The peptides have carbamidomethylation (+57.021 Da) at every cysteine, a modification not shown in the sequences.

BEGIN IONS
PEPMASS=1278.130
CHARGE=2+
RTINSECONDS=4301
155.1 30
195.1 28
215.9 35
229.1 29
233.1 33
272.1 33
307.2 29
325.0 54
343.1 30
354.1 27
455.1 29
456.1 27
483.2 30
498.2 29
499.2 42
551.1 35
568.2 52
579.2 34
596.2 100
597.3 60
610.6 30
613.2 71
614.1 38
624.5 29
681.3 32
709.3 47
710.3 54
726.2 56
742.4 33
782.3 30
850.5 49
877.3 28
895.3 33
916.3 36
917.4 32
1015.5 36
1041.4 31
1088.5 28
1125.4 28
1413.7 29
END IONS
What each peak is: y1 at 155.1; y4 at 499.2; y7 at 742.4; y9 at 916.3; y10 at 1015.5; y14 at 1413.7; b3 at 272.1; b6 at 613.2; b7 at 726.2; b9 at 1041.4; b7-17 at 709.3; b8-17 at 895.3; b10-17 at 1125.4; b6-17 or y5-18 at 596.2
Candidate: DGVNNLLWETPSTLVSSGADACIK(+8.01)
How sure: 0.90
Modifications: a heavy SILAC label on K24; Monoisotopic mass: 2554.2465 Da; Intensity explained: 40%; Species: Saccharomyces cerevisiae

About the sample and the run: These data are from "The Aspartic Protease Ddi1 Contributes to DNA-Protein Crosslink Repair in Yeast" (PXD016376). The specimen is from Saccharomyces cerevisiae. Experimental condition: material: chromatin fraction. Digestion: trypsin. Spectra from Orbitrap Fusion, fragmentation method HCD. Expect fragment mass errors of up to 0.5 m/z.